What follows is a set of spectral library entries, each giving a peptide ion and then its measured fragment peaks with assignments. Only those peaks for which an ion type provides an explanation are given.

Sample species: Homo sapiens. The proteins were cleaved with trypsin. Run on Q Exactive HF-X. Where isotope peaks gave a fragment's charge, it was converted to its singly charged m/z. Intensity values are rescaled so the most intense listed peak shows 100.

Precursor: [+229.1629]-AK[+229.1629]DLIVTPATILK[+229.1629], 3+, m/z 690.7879
- 141.102;8% = PA-CO internal
- 169.098;13% = PA internal
- 171.113;2% = TP-CO internal
- 187.145;5% = TI-CO internal
- 199.108;2% = TP internal
- 215.140;3% = TI internal
- 230.171;66% = intact tag
- 252.135;8% = TPA-H2O internal
- 270.146;12% = TPA internal
- 301.208;2% = b1
- 376.276;45% = y1
- 383.230;3% = PATI internal
- 489.361;40% = y2
- 602.445;13% = y3
- 658.465;2% = b2
- 703.494;16% = y4
- 725.957;2% = b10-H2O^2
- 726.453;4% = b10-NH3^2
- 773.494;100% = b3
- 774.534;8% = y5
- 853.572;5% = y6-H2O
- 858.583;4% = a4
- 871.584;33% = y6
- 886.578;70% = b4
- 971.668;32% = a5
- 972.630;7% = y7
- 999.663;86% = b5
- 1070.736;11% = a6
- 1071.698;4% = y8
- 1098.731;49% = b6
- 1171.785;5% = a7
- 1181.769;20% = b7-H2O
- 1199.779;23% = b7
- 1367.869;3% = b9
- 1468.919;2% = b10
- 2070.357;3% = precursor
Chance of being right: 99%

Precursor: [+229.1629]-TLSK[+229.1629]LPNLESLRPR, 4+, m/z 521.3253
- 102.055;8% = immonium E
- 112.087;9% = immonium R-NH3
- 175.119;24% = y1
- 230.171;100% = intact tag
- 255.146;12% = y2-NH3
- 272.173;23% = y2
- 325.188;5% = LPN internal
- 331.219;11% = b1
- 357.226;4% = SLR internal
- 411.247;7% = y3-NH3
- 444.302;7% = b2
- 501.339;51% = b5^2
- 513.324;5% = b3-H2O
- 531.335;9% = b3
- 541.359;4% = y4
- 611.364;23% = y5-NH3
- 628.390;45% = y5
- 740.407;13% = y6-NH3
- 757.435;8% = y6
- 853.492;7% = y7-NH3
- 860.599;16% = a4
- 870.518;6% = y7
- 888.594;87% = b4
- 1064.589;15% = y9-NH3
- 1081.614;31% = y9
- 1184.778;17% = a7
- 1212.774;58% = b7
- 1297.866;6% = a8
- 1325.859;6% = b8
- 1454.903;6% = b9
Chance of being right: 99%

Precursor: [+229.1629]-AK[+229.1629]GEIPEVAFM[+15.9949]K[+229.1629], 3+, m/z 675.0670
- 102.055;22% = immonium E
- 120.081;14% = immonium F
- 230.171;85% = intact tag
- 273.213;8% = a1
- 326.172;7% = PEV internal
- 376.277;65% = y1
- 459.314;20% = y2-CH4SO
- 523.312;5% = y2
- 606.383;18% = y3-CH4SO
- 670.383;5% = y3
- 677.419;27% = b9^2
- 776.489;9% = y5-CH4SO
- 816.537;32% = a4
- 844.532;100% = b4
- 905.532;4% = y6-CH4SO
- 957.616;39% = b5
- 1002.586;16% = y7-CH4SO
- 1054.670;7% = b6
- 1155.717;14% = a7
- 1183.713;53% = b7
- 1254.786;8% = a8
- 1282.781;18% = b8
Chance of being right: 99%

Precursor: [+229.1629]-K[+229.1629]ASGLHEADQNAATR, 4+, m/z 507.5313
- 101.071;2% = immonium Q
- 102.055;7% = immonium E
- 110.071;70% = immonium H
- 112.087;2% = immonium R-NH3
- 145.098;2% = AT-CO internal
- 155.082;2% = AT-H2O internal
- 157.109;2% = y1-H2O
- 158.093;5% = y1-NH3
- 173.092;4% = AT internal
- 175.119;27% = y1
- 230.171;17% = intact tag
- 244.093;1% = DQ internal
- 259.141;4% = y2-NH3
- 267.109;3% = HE internal
- 276.167;3% = y2
- 347.204;7% = y3
- 373.254;2% = b3^2
- 418.240;8% = y4
- 515.259;2% = y5-NH3
- 532.285;11% = y5
- 559.435;4% = a1
- 587.430;3% = b1
- 643.316;10% = y6-NH3
- 660.344;10% = y6
- 774.525;6% = a4
- 775.372;8% = y7
- 802.520;42% = b4
- 846.409;10% = y8
- 887.610;69% = a5
- 915.605;100% = b5
- 957.437;2% = y9-H2O
- 975.454;2% = y9
- 1024.669;23% = a6
- 1052.664;32% = b6
- 1153.713;4% = a7
- 1181.704;24% = b7
- 1349.761;3% = b9-H2O
- 1367.772;11% = b9
Chance of being right: 99%